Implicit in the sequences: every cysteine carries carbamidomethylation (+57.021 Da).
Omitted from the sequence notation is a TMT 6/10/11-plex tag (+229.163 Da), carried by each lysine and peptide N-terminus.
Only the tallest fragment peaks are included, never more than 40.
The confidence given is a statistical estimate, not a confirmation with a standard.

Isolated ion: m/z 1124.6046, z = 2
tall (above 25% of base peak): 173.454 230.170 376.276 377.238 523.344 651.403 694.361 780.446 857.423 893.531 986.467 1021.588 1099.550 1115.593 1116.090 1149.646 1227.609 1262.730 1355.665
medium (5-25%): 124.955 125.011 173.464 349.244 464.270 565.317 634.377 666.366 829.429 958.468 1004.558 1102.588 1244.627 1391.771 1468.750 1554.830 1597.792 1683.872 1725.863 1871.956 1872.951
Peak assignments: {"986.467": "b6", "230.170": "whole tag", "1116.090": "precursor-NH3++", "694.361": "b4", "1099.550": "b7", "376.276": "y1", "1227.609": "b8", "780.446": "y4", "651.403": "y3", "523.344": "y2", "1355.665": "b9", "857.423": "b5", "893.531": "y5", "377.238": "b1", "1149.646": "y7", "1021.588": "y6", "1262.730": "y8", "1115.593": "precursor-H2O++", "1554.830": "y10", "1872.951": "y13 isotope", "565.317": "b3", "1468.750": "b10", "349.244": "a1", "1597.792": "b11", "1871.956": "y13", "1391.771": "y9", "464.270": "b2", "958.468": "a6", "1725.863": "b12", "666.366": "a4", "829.429": "a5", "1004.558": "y6-NH3", "634.377": "y3-NH3", "1683.872": "y11"}
Proposed peptides:
1) FSTEYELQQLEQFK | 0.99
Elemental formula: C98[13C]8H160N20[15N]2O31; Monoisotopic mass: 2247.1829 Da; Mass error: +5.2 ppm; Cleavages seen: 13 of 13; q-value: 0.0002; Species: Homo sapiens; Precursor neutral mass: 2247.195 Da; Residues the ladder does not order: none

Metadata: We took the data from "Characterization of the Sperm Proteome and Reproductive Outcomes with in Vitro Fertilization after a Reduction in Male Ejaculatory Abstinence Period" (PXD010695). The sample analysed here came from Homo sapiens. Experimental condition: material: sperm from semen; clinical group: normal. Digestion was done with trypsin. Run on Orbitrap Fusion, fragmented with HCD.